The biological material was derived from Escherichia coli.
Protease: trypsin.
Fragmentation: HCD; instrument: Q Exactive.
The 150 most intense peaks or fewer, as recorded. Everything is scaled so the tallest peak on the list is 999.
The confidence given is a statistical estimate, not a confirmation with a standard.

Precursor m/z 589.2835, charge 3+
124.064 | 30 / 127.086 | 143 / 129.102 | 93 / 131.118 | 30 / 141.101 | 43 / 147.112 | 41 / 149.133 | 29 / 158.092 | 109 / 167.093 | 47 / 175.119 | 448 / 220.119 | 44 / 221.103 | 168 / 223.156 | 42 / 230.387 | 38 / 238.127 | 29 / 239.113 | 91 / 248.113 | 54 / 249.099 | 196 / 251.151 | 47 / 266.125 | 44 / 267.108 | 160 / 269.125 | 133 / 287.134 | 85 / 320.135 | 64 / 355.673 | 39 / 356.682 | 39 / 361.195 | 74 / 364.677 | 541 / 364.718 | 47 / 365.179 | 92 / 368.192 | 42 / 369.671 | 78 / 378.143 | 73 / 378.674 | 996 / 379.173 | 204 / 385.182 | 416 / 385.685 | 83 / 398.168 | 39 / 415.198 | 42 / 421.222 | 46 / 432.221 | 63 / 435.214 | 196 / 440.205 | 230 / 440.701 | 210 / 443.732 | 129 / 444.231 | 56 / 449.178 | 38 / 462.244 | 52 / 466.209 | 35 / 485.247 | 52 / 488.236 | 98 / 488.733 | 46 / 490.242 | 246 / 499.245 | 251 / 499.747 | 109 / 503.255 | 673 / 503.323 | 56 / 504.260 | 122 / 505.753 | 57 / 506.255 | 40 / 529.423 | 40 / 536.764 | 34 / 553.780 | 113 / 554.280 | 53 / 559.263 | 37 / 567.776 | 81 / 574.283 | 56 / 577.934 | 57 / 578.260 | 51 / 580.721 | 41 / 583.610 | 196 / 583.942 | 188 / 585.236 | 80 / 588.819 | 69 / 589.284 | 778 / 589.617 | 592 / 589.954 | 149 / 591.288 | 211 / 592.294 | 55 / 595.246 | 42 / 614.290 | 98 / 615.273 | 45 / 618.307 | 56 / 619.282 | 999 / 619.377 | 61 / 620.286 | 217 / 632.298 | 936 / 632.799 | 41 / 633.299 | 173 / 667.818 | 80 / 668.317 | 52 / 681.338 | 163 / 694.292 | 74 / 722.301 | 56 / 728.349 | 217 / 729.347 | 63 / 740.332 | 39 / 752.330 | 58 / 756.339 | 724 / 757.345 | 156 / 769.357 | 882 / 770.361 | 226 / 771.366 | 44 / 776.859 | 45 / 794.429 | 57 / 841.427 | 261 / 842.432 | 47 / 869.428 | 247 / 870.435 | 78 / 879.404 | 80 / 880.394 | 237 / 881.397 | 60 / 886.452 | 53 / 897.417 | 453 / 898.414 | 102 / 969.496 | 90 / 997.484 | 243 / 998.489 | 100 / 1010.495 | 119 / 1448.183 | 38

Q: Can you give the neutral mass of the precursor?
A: 1764.829 Da; that is (m/z − 1.00728) times 3.

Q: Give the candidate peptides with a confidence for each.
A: [Carbamidomethyl]-RFEEHLQHEAQER
Probability: 85%

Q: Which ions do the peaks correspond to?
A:
158.092 y1-NH3
175.119 y1
223.156 internal HL-CO
238.127 internal QH-CO
239.113 internal EH-CO
249.099 internal EH-H2O
251.151 internal HL
266.125 internal QH
267.108 internal EH
287.134 y2-NH3
361.195 b2
369.671 b5-H2O^2
378.674 b5^2
379.173 b5^2 isotope
385.182 y6^2
385.685 y6^2 isotope
432.221 y3
435.214 b6^2
440.205 y7-H2O^2
440.701 y7-NH3^2
462.244 a3
485.247 y4-H2O
490.242 b3
499.245 b7^2
499.747 b7^2 isotope
503.255 y4
504.260 y4 isotope
505.753 y8^2
506.255 y8^2 isotope
559.263 b8-NH3^2
567.776 b8^2
574.283 y9^2
583.610 parent-NH3^3
583.942 parent-NH3^3 isotope
589.284 parent^3
589.617 parent^3 isotope
589.954 parent^3 2nd isotope
591.288 a4
592.294 a4 isotope
614.290 y5-H2O
615.273 y5-NH3
619.282 b4
620.286 b4 isotope
632.298 y5
633.299 y5 isotope
667.818 b10^2
668.317 b10^2 isotope
728.349 a5
729.347 a5 isotope
752.330 y6-NH3
756.339 b5
757.345 b5 isotope
769.357 y6
770.361 y6 isotope
771.366 y6 2nd isotope
776.859 y12^2
841.427 a6
842.432 a6 isotope
869.428 b6
870.435 b6 isotope
879.404 y7-H2O
880.394 y7-NH3
881.397 y7-NH3 isotope
897.417 y7
898.414 y7 isotope
997.484 b7
998.489 b7 isotope
1010.495 y8

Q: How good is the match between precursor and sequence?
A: A theoretical m/z of 589.2837 puts the error at -0.3 ppm.

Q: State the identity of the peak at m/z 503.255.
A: Ion y4 is the peak at m/z 503.255: the last 4 residues (AQER), charge 1+.

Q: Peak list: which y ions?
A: y1, y3, y4, y5, y6, y7, y8, y9 and y12.

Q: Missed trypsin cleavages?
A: Total missed: 1 (after R1).